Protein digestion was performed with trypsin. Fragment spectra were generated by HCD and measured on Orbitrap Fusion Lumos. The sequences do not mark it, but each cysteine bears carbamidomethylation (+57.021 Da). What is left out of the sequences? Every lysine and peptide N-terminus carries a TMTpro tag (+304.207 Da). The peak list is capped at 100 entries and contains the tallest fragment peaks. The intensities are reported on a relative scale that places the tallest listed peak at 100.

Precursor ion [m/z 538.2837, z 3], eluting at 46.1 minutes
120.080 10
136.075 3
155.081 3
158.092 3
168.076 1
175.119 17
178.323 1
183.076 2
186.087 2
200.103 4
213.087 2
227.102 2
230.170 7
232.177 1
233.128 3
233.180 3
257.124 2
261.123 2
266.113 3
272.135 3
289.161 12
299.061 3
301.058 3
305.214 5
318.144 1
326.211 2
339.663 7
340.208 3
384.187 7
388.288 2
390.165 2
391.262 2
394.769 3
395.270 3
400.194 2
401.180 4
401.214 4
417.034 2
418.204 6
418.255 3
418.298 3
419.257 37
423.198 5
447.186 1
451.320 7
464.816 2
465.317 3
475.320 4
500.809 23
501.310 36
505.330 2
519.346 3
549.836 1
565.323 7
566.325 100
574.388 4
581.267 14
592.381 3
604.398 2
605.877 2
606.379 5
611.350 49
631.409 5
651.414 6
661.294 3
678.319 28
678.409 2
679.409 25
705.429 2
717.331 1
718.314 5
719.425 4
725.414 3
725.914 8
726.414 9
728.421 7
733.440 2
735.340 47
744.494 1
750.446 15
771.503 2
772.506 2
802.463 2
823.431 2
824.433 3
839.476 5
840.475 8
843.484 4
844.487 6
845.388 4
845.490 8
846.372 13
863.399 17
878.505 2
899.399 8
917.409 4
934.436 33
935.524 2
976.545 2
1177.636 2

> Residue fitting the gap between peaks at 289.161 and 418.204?
Taking the difference yields 129.043, in agreement with glutamate (E), residue mass 129.043.

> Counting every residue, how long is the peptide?
Number of residues: 11.

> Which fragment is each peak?
175.12  y1 +R
289.16  y2 +N
418.20  y3 +E
581.27  y4 +Y
678.32  y5 +P
339.66  y5(2+)
735.34  y6 +G
863.40  y7 +Q
934.44  y8 +A
419.26  b1 +N
566.33  b2 +F
679.41  b3 +I
750.45  b4 +A
878.51  b5 +Q
935.52  b6 +G
158.09  y1-NH3
272.14  y2-NH3
400.19  y3-H2O
401.18  y3-NH3
661.29  y5-NH3
717.33  y6-H2O
718.31  y6-NH3
845.39  y7-H2O
846.37  y7-NH3
423.20  y7-H2O(2+)
917.41  y8-NH3
1177.64  b8-H2O
391.26  a1
651.41  a3
155.08  int GP
186.09  int QG
200.10  int AQ
233.13  int PY-CO
257.12  int AQG
261.12  int PY
318.14  int GPY
390.17  int PYE
447.19  int GPYE
120.08  Imm-F
136.08  Imm-Y
305.21  intact tag

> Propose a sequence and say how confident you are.
NFIAQGPYENR
Probability correct: 99%

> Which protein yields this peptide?
V-type proton ATPase subunit B, brain isoform (ATP6V1B2, P21281), residues 461 to 471.

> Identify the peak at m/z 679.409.
Ion: b3. m/z: 679.409. Corresponds to the first 3 residues (NFI), charge 1+.